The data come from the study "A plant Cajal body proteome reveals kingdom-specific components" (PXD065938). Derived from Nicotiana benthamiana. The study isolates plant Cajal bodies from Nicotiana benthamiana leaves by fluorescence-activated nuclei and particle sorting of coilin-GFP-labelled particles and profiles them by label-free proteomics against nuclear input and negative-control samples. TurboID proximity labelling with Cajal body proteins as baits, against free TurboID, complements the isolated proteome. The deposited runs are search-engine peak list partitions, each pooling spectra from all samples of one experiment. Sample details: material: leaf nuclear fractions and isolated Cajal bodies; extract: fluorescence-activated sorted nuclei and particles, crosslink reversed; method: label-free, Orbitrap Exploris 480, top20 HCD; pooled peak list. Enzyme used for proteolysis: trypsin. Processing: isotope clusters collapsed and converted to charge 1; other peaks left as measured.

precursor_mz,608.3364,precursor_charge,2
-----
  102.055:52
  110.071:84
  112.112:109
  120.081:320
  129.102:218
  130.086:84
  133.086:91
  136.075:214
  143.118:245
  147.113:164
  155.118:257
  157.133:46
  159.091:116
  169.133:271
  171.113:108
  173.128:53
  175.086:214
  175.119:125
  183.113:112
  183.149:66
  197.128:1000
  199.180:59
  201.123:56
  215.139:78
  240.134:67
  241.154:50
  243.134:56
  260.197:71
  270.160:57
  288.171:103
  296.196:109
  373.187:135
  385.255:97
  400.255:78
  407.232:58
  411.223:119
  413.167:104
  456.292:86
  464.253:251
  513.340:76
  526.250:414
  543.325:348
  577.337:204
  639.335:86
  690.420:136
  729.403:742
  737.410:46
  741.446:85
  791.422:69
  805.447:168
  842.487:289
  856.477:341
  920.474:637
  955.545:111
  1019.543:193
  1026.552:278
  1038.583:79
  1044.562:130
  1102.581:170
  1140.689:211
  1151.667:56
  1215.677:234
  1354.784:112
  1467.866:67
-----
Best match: (+26)-LGVDDLLGM(ox)LK
Match confidence: very likely, 85%
Calculated mass: 1214.6581 Da | Precursor error: +0.2 ppm | From protein: Sister chromatid cohesion protein PDS5 homolog B isoform X1 (LOC104231552, A0A1U7WZM7) | Protein positions: 821-831 | Observed mass: 1214.658 Da
What each peak is: 112.112 = a1 | 129.102 = y1-H2O | 130.086 = y1-NH3 | 147.113 = y1 | 169.133 = a2 | 197.128 = b2 | 260.197 = y2 | 296.196 = b3 | 400.255 = y4-CH4SO | 407.232 = y3 | 411.223 = b4 | 464.253 = y4 | 513.340 = y5-CH4SO | 526.250 = b5 | 577.337 = y5 | 639.335 = b6 | 690.420 = y6 | 741.446 = y7-CH4SO | 791.422 = b8-H2O | 805.447 = y7 | 856.477 = y8-CH4SO | 920.474 = y8 | 955.545 = y9-CH4SO | 1019.543 = y9